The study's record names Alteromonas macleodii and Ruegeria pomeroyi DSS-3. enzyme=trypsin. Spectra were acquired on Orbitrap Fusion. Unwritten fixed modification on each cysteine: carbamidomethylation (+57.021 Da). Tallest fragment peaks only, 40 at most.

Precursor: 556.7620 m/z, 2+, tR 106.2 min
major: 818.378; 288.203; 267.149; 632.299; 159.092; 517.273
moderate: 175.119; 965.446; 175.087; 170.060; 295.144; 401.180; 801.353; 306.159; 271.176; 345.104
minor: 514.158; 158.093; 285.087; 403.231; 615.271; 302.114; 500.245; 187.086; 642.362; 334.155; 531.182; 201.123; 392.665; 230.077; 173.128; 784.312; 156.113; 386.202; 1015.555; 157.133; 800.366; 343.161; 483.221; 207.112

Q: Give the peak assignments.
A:
* 175.12 = y1
* 288.20 = y2
* 403.23 = y3
* 517.27 = y4
* 632.30 = y5
* 818.38 = y6
* 965.45 = y7
* 295.14 = b2
* 158.09 = y1-NH3
* 271.18 = y2-NH3
* 386.20 = y3-NH3
* 500.25 = y4-NH3
* 615.27 = y5-NH3
* 800.37 = y6-H2O
* 801.35 = y6-NH3
* 401.18 = y6-NH3 2+
* 267.15 = a2
* 230.08 = internal DN
* 302.11 = internal WD
* 306.16 = internal FW-CO
* 334.16 = internal FW
* 343.16 = internal NDL
* 345.10 = internal DND
* 531.18 = internal WDND
* 159.09 = imm W

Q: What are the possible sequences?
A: FFWDNDLR (confidence 99%)

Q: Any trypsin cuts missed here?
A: The peptide contains none.

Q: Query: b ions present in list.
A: b2.

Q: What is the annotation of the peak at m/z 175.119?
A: The ion at m/z 175.119 is y1, corresponding to the last residue (R), charge 1+.